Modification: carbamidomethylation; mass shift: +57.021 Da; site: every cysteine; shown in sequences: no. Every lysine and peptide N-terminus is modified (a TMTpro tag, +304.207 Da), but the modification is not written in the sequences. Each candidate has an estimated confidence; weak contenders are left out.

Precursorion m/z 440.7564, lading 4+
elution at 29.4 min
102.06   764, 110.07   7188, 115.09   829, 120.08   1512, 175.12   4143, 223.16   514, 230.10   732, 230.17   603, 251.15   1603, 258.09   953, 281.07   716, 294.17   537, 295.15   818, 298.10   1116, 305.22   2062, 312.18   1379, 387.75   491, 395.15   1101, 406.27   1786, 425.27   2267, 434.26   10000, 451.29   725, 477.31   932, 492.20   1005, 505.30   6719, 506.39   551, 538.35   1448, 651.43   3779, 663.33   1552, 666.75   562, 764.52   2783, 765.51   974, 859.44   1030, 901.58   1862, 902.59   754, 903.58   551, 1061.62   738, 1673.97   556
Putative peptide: EAPPCHLLIIHR [near certain, 99%]
Modifications: only the fixed ones
Molecular formula: C73[13C]7H131N21[15N]2O19S
Precursor mass error: +4.4 ppm
Protein: Kinase suppressor of Ras 2 (Ksr2, Q3UVC0)
Residues: 453-464
Stretches of unproven order: none
Peak labels: 175.12 = y1 | 312.18 = y2 | 425.27 = y3 | 538.35 = y4 | 651.43 = y5 | 764.52 = y6 | 901.58 = y7 | 451.29 = y7²⁺ | 1061.62 = y8 | 434.26 = b1 | 505.30 = b2 | 859.44 = b5 | 294.17 = y2-H2O | 295.15 = y2-NH3 | 406.27 = a1 | 477.31 = a2 | 223.16 = internal HL-CO | 230.10 = internal PC-CO | 251.15 = internal HL | 258.09 = internal PC | 298.10 = internal CH | 395.15 = internal PCH | 492.20 = internal PPCH | 102.06 = immonium E | 110.07 = immonium H | 305.22 = intact tag

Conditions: The material is from Mus musculus. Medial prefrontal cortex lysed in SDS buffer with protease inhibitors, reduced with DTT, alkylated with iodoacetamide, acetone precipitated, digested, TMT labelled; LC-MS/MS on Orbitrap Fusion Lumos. Conditions of this sample: material: medial prefrontal cortex. Protease: trypsin. The instrument in this experiment was Orbitrap Fusion Lumos.